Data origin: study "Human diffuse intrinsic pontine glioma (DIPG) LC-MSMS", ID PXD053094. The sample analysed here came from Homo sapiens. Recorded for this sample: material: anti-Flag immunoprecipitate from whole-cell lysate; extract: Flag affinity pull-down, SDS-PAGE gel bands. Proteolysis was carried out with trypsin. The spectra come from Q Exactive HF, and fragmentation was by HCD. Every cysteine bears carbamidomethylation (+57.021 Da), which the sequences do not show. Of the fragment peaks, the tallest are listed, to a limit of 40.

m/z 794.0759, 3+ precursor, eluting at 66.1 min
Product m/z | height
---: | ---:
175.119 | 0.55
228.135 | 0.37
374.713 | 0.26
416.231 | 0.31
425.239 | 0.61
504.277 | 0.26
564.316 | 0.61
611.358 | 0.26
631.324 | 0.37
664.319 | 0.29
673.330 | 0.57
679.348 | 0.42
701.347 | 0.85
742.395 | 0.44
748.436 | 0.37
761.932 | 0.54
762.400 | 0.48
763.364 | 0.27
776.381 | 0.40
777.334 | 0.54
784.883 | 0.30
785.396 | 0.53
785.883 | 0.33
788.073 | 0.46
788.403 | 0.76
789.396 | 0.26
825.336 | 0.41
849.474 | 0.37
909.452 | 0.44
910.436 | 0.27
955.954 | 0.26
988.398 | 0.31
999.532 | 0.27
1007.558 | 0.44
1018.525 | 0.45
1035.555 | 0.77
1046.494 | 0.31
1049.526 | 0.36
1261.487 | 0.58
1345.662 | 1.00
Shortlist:
* RPPLFHTWPTTHFYEVSHK: highly likely
Molecular formula: C114H158N30O27 | Precursor error: +6.1 ppm | Explained intensity: 45% | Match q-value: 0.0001 | Protein: Cyclin-dependent kinase 2-interacting protein (CINP, Q9BW66) | Position in protein: 133-151 | Residues whose order the peaks leave open: R1-F5, P9-T11, F13-E15, V16-K19
Fragment assignments:
| m/z | ion |
|---|---|
| 374.713 | b6^2 |
| 416.231 | b7-18^2 |
| 425.239 | b7^2 |
| 611.358 | b5 |
| 664.319 | y11-18^2 |
| 673.330 | y11^2 |
| 748.436 | b6 |
| 788.073 | precursor-18^3 |
| 788.403 | precursor-17^3 |
| 849.474 | b7 |
| 909.452 | y7 |
| 955.954 | b15^2 |
| 1007.558 | a8 |
| 1018.525 | b8-17 |
| 1035.555 | b8 |
| 1046.494 | y8 |
| 1345.662 | y11 |